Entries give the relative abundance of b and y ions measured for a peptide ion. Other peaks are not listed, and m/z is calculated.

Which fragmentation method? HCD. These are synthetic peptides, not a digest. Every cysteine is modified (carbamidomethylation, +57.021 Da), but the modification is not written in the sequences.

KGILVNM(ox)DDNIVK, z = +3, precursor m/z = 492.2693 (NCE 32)
147.113	87	y1
186.124	5	b2
246.181	50	y2
299.208	31	b3
313.205	2	b6++
359.265	8	y3
386.723	6	b7++
412.292	100	b4
425.702	5	y7++
473.308	26	y4
482.724	8	y8++
511.360	68	b5
588.335	37	y5
615.313	3	b11++
625.403	29	b6
703.362	53	y6
850.398	15	y7
887.466	2	b8
964.440	10	y8
1002.492	1	b9
1116.535	6	b10
1229.620	1	b11

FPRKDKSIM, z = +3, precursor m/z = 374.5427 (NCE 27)
150.058	25	y1
245.128	1	b2
263.142	3	y2
322.679	1	b5++
386.727	4	b6++
430.243	7	b7++
439.250	4	y7++
478.269	5	y4
486.785	23	b8++
487.776	100	y8++
529.325	1	b4
593.296	1	y5
644.352	2	b5
772.446	3	b6
859.478	2	b7

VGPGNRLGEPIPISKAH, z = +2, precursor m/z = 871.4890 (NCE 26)
156.077	30	y1
227.114	29	y2
355.209	9	y3
425.214	1	b5
440.735	1	b9++
442.241	20	y4
489.262	3	b10++
545.804	6	b11++
555.325	1	y5
581.315	3	b6
594.330	7	b12++
650.872	4	b13++
652.378	39	y6
694.388	7	b14++
694.399	7	b7
716.407	1	y13++
744.918	1	y14++
751.421	2	b8
758.436	14	b15++
793.444	13	y15++
793.954	100	b16++
821.955	8	y16++
880.464	23	b9
977.516	1	b10
991.557	1	y9
1048.579	3	y10
1090.600	56	b11
1161.663	2	y11
1300.737	16	b13
1387.769	5	b14
1515.864	11	b15
1586.901	9	b16

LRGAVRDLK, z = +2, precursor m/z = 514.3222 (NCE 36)
147.113	44	y1
260.197	14	y2
327.214	10	b3
384.727	100	b7++
758.452	50	y7

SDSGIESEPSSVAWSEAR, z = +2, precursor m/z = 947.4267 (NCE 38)
175.119	12	y1
203.066	14	b2
246.156	15	y2
347.120	19	b4
462.231	10	y4
648.310	12	y5
719.347	19	y6
905.448	8	y8
1089.532	100	y10
1218.575	12	y11
1305.607	28	y12
1434.650	21	y13

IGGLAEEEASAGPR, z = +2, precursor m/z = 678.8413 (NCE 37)
171.113	27	b2
175.119	5	y1
228.134	90	b3
272.172	6	y2
329.193	12	y3
341.218	3	b4
400.230	11	y4
412.255	1	b5
487.262	17	y5
558.299	35	y6
687.342	42	y7
816.385	60	y8
945.427	73	y9
1016.464	100	y10
1129.548	6	y11
1186.570	9	y12
1243.591	26	y13

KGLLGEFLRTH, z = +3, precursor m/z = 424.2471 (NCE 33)
156.077	65	y1
186.124	6	b2
207.116	1	y3++
257.124	20	y2
263.658	11	y4++
299.208	14	b3
337.193	47	y5++
401.714	9	y6++
412.292	10	b4
413.226	60	y3
430.225	49	y7++
469.313	17	b5
486.767	64	y8++
507.808	8	b9++
526.310	80	y4
543.309	9	y9++
558.332	3	b10++
571.819	33	y10++
598.356	19	b6
673.378	74	y5
745.424	5	b7
802.421	22	y6
858.508	1	b8
859.442	100	y7
972.526	27	y8

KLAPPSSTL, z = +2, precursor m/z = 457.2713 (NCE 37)
132.102	100	y1
233.150	83	y2
242.186	6	b2
313.223	67	b3
410.276	69	b4
504.266	38	y5
594.361	17	b6
601.319	81	y6
681.393	19	b7
782.441	16	b8

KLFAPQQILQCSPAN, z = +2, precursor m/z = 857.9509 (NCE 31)
133.061	5	y1
204.098	14	y2
242.186	2	b2
301.151	100	y3
388.183	20	y4
389.255	6	b3
407.235	3	b7++
460.292	24	b4
463.777	3	b8++
520.319	2	b9++
548.213	6	y5
557.345	2	b5
584.348	2	b10++
664.363	2	b11++
676.272	3	y6
789.356	3	y7
791.924	1	b14++
813.462	12	b7
902.440	1	y8
926.546	25	b8
1039.630	21	b9
1167.688	15	b10
1255.610	4	y11
1327.719	6	b11
1414.751	19	b12

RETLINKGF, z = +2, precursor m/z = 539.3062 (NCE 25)
166.086	25	y1
223.108	29	y2
351.203	19	y3
387.199	4	b3
428.256	19	b7++
456.767	77	b8++
465.246	19	y4
500.283	29	b4
613.367	100	b5
727.410	87	b6
855.505	42	b7

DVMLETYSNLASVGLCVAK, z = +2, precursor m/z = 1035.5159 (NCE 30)
147.113	8	y1
215.103	67	b2
218.150	17	y2
317.218	15	y3
346.143	84	b3
459.227	28	b4
477.249	38	y4
588.270	15	b5
590.333	10	y5
647.354	100	y6
689.317	10	b6
746.423	26	y7
833.455	59	y8
852.381	3	b7
904.492	57	y9
1017.576	21	y10
1131.619	22	y11
1166.540	12	b10
1218.651	54	y12
1381.714	20	y13
1482.762	24	y14
1611.805	15	y15

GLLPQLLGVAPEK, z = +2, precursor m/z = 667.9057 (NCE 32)
147.113	6	y1
171.113	22	b2
276.155	2	y2
284.197	10	b3
357.213	1	y7++
373.208	38	y3
381.250	1	b4
444.245	26	y4
477.785	1	y9++
509.308	6	b5
526.311	100	y10++
543.314	4	y5
582.853	8	y11++
600.335	31	y6
622.392	4	b6
713.419	26	y7
735.476	1	b7
792.498	1	b8
826.503	30	y8
891.566	1	b9
954.562	9	y9
962.603	1	b10
1051.615	55	y10
1164.699	1	y11

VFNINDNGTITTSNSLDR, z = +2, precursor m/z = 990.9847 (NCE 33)
175.119	49	y1
247.144	55	b2
290.146	12	y2
361.187	85	b3
403.230	6	y3
474.271	10	b4
490.262	14	y4
604.305	16	y5
691.337	33	y6
703.341	3	b6
792.385	46	y7
817.384	3	b7
893.432	100	y8
1006.516	56	y9
1107.564	26	y10
1164.585	52	y11
1278.628	56	y12
1393.655	35	y13
1491.707	9	b14
1507.698	63	y14
1620.782	7	y15
1734.825	3	y16